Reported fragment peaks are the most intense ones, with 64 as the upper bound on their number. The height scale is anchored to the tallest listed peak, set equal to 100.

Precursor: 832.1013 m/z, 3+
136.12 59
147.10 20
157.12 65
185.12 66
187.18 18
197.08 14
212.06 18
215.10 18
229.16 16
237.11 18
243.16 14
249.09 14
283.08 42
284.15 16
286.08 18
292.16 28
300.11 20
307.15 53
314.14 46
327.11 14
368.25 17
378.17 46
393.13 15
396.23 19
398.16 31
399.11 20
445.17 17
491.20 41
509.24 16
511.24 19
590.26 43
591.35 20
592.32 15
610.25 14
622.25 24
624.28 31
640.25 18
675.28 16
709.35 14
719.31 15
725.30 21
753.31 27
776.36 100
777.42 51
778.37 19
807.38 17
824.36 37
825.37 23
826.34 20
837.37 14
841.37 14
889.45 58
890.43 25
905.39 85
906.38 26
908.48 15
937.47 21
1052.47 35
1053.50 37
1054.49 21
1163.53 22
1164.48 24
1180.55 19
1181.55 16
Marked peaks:
147.10: y1 +K
307.15: y2 +C(+57.02)
378.17: y3 +A
491.20: y4 +L
590.26: y5 +V
719.31: y6 +E
776.36: y7 +G
889.45: y8 +L
445.17: y8++
1052.47: y9 +Y
1180.55: y10 +Q
185.12: b2 +AI
314.14: b3 +E
753.31: b7
824.36: b8 +A
937.47: b9 +I
1163.53: y10-NH3
807.38: b8-NH3
157.12: a2
286.08: a3
725.30: a7
136.12: Y immonium
591.35: y5 isotope
777.42: y7 isotope
825.37: b8 isotope
890.43: y8 isotope
1181.55: y10 isotope
Candidate: AIEIDPNAILTYQYLGEVLAC(+57.02)K - 0.99
Modified residues: carbamidomethylation on C21 | Chemical formula: C113H180N26O35S | Precursor error: -0.2 ppm | Share of listed intensity explained: 55% | Backbone bonds with an ion: 15 of 21 | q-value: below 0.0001 | Protein: TPR repeat (Tery_1499, Q115N9) | Residues: 137-158

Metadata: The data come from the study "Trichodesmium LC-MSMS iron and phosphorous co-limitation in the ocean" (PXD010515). The sample material stems from Trichodesmium erythraeum IMS101. Cleavage enzyme: trypsin. Instrument = Orbitrap Fusion. Fragment masses are of low resolution, good to about 0.5 m/z.